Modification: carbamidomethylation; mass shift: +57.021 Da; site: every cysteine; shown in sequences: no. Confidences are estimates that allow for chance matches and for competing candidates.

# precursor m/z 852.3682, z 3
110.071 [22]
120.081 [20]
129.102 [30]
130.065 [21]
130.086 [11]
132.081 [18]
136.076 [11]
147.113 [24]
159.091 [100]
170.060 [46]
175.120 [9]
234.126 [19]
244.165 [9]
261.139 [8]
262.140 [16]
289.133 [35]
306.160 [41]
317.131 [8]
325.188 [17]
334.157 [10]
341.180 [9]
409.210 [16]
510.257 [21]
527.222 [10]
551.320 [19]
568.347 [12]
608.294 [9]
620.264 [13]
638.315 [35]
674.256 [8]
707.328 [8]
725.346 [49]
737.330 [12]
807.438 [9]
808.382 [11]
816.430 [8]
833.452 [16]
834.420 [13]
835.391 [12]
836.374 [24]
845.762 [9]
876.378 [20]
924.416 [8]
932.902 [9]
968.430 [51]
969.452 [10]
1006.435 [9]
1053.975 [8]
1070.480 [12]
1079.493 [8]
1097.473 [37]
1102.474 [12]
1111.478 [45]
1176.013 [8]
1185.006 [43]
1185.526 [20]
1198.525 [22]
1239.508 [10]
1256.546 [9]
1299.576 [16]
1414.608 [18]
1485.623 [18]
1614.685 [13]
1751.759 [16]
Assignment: WFDNQIHEADTTEDQSGATFDK
Estimated confidence: firm
PTMs: none; Theoretical neutral mass: 2554.0884 Da; Mass error: -2.2 ppm; Matched intensity: 69%; Backbone bonds with an ion: 18 of 21; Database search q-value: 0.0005; Peptide ends: one end was not made by the enzyme; Residues the ladder does not order: N4-Q5, D14-Q15, G17-A18
Marked peaks: 110.071 -> imm H, 120.081 -> imm F, 129.102 -> y1-H2O, 130.086 -> y1-NH3, 147.113 -> y1, 159.091 -> imm W, 262.140 -> y2, 306.160 -> a2, 334.157 -> b2, 409.210 -> y3, 510.257 -> y4, 527.222 -> b8-NH3++, 620.264 -> b10-NH3++, 638.315 -> y6, 674.256 -> b5-NH3, 707.328 -> y7-H2O, 725.346 -> y7, 835.391 -> y8-H2O, 836.374 -> y8-NH3, 876.378 -> y16++, 924.416 -> b7-NH3, 932.902 -> y17++, 968.430 -> y9, 1053.975 -> y19++, 1070.480 -> b8, 1097.473 -> y10, 1102.474 -> y20-H2O++, 1111.478 -> y20++, 1176.013 -> y21-H2O++, 1185.006 -> y21++, 1198.525 -> y11, 1239.508 -> b10-NH3, 1256.546 -> b10, 1299.576 -> y12, 1414.608 -> y13, 1485.623 -> y14, 1614.685 -> y15, 1751.759 -> y16

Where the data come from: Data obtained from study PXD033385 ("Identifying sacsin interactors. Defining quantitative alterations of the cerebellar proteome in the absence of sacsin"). Species listed for the study: Homo sapiens and Mus musculus. Sample conditions: strain: C57BL/6; material: cerebellum; genotype: Sacs knockout; extract: whole tissue lysate (8 M urea); method: Orbitrap Exploris 480. The digesting enzyme was trypsin. Fragmented using HCD.